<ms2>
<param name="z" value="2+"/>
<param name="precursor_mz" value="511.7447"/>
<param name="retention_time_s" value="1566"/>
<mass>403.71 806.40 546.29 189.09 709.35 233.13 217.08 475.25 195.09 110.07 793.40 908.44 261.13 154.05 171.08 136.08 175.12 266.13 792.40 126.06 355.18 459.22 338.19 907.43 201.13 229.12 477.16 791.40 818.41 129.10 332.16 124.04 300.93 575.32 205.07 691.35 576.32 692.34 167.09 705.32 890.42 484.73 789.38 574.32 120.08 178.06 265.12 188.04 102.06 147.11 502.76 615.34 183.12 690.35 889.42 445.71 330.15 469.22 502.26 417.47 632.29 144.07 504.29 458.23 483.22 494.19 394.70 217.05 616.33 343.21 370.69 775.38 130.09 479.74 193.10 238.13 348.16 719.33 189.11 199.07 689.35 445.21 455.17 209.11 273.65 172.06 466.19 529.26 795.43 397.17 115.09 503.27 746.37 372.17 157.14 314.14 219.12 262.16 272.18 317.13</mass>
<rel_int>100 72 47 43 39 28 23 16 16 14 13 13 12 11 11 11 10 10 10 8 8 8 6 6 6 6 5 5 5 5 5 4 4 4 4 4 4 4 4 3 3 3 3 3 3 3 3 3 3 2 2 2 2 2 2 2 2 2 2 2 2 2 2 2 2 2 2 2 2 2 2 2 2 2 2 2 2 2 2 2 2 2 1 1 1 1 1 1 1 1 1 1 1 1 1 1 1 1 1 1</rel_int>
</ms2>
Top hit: SEPYAHYR
Estimated probability: 99%
Also possible: none close
Formula: C46H63N13O14 | Theoretical neutral mass: 1021.4617 Da | Mass error: +12.8 ppm | Cleavages seen: 6 of 7 | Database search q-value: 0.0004 | Measured neutral mass: 1021.475 Da | Residues whose order the peaks leave open: S1-E2
Fragment ions:
| m/z | ion |
|---|---|
| 403.71 | y6++ |
| 806.40 | y6 |
| 546.29 | y4 |
| 189.09 | a2 |
| 709.35 | y5 |
| 233.13 | internal PY-CO |
| 217.08 | b2 |
| 475.25 | y3 |
| 110.07 | immonium H |
| 261.13 | internal PY |
| 136.08 | immonium Y |
| 175.12 | y1 |
| 355.18 | y5++ |
| 459.22 | y7-H2O++ |
| 338.19 | y2 |
| 332.16 | internal PYA |
| 789.38 | y6-NH3 |
| 102.06 | immonium E |
| 469.22 | internal PYAH |
| 632.29 | internal PYAHY |
| 199.07 | b2-H2O |
| 209.11 | internal AH |
| 273.65 | y4++ |
| 529.26 | y4-NH3 |
| 314.14 | b3 |

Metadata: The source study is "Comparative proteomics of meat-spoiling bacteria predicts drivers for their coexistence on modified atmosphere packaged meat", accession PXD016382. Sample conditions: material: bacterial cells; medium: meat simulation medium; time: exponential growth phase. The peptides result from digestion with trypsin. Instrument = Q Exactive HF-X; fragmentation = HCD.